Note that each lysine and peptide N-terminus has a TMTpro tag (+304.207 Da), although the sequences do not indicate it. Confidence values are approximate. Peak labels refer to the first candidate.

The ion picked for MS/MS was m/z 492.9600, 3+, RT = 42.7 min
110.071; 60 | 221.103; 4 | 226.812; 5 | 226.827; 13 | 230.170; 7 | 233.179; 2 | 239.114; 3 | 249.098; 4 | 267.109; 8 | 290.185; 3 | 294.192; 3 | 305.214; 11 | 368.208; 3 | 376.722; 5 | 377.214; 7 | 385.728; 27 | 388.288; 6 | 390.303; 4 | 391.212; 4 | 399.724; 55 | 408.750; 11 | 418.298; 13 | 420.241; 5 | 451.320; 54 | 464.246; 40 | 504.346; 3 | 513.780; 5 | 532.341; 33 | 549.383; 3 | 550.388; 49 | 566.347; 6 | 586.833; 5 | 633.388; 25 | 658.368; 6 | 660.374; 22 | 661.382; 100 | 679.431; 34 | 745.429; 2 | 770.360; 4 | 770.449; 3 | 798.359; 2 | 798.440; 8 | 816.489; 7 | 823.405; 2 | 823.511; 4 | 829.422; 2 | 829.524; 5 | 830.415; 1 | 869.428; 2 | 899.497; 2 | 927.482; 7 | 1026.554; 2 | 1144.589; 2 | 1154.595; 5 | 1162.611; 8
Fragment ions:
451.320 → y1
550.388 → y2
679.431 → y3
816.489 → y4
408.750 → y4(2+)
418.298 → b1
532.341 → b2
661.382 → b3
798.440 → b4
399.724 → b4(2+)
927.482 → b5
464.246 → b5(2+)
1026.554 → b6
513.780 → b6(2+)
391.212 → b4-NH3(2+)
390.303 → a1
504.346 → a2
633.388 → a3
770.449 → a4
239.114 → EH-CO internal
249.098 → EH-H2O internal
267.109 → EH internal
110.071 → immonium H
305.214 → intact tag
Best hit: LNEHEVK [99%]
Mods: only the fixed ones; Chemical formula: C53[13C]14H111N13[15N]4O19; Monoisotopic mass: 1475.8593 Da; Mass error: -0.8 ppm; Measured neutral mass: 1475.858 Da; Stretches of unproven order: none

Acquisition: Protease used: trypsin. These spectra were measured on Orbitrap Fusion Lumos.